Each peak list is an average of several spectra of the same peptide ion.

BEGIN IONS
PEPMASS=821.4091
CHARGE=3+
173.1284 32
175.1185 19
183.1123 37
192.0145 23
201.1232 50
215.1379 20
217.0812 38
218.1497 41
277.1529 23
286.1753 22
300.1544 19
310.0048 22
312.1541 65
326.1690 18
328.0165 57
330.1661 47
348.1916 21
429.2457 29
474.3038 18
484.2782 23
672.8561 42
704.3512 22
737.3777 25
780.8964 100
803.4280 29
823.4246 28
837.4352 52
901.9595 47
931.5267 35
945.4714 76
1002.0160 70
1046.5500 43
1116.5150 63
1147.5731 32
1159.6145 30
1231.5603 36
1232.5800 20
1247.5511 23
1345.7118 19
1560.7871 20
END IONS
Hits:
1) SDLGGTMRLGAQQCQLVDDSLVR: 60%
2) anything else: 40%
Peak assignments: 175.1185 -> y1 | 474.3038 -> y4 | 704.3512 -> y6 | 803.4280 -> y7 | 1147.5731 -> y10

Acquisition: The biological source of the sample is Escherichia coli. Fragmentation mode: HCD.